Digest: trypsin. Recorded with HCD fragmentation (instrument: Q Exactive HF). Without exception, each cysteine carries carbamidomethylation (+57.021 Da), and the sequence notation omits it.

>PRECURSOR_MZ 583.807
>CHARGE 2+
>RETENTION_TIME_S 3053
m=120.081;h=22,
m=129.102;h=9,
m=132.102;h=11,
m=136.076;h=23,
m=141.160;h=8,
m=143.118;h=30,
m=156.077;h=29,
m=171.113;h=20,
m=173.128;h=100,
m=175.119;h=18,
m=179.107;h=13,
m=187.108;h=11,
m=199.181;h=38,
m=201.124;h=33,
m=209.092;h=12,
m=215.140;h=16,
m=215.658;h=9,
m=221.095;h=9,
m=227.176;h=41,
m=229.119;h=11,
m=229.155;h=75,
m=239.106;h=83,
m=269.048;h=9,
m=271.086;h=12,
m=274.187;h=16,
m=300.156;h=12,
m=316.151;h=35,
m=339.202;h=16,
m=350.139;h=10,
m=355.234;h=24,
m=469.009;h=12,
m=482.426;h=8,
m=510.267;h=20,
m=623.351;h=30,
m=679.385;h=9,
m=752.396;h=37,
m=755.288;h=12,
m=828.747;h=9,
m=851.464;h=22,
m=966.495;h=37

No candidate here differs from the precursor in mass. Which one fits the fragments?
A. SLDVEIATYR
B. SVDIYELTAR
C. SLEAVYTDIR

Final answer: A, SLDVEIATYR. Per candidate, the matched b and y ions number 8 for A, 3 for B and 3 for C.

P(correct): 99%
Peak annotations:
- y1, 175.12
- y4, 510.27
- y5, 623.35
- y6, 752.40
- y7, 851.46
- y8, 966.50
- b2, 201.12
- b3, 316.15
- a2, 173.13
- immonium Y, 136.08